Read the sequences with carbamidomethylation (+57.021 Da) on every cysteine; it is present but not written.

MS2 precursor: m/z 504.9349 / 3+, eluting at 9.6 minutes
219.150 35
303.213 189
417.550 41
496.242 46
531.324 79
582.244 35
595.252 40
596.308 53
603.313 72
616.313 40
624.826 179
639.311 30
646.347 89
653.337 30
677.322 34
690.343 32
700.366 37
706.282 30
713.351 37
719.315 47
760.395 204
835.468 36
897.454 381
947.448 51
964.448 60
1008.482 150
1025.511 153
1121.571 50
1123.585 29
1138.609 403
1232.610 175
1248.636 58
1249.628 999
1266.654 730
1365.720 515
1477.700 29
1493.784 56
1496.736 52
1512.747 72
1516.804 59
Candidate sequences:
* FVQLQHNDIDKR: 0.99
Calculated monoisotopic mass: 1511.7845 Da | Precursor mass error: -1.1 ppm | Matched intensity: 70% | Backbone bonds with an ion: 8 of 11 | Taxon: Mus musculus
Peak identities: 219.150 a2; 303.213 y2; 531.324 y4; 624.826 y10-H2O^2; 646.347 y5; 760.395 y6; 897.454 y7; 1008.482 y8-NH3; 1025.511 y8; 1121.571 y9-NH3; 1248.636 y10-H2O; 1249.628 y10-NH3; 1266.654 y10; 1365.720 y11

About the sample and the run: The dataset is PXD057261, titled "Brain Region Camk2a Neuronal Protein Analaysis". Sample source (organism): Mus musculus. Sample details: extract: BONCAT-labelled protein enrichment (DBCO beads). For digestion, trypsin was used. Which instrument? timsTOF Pro.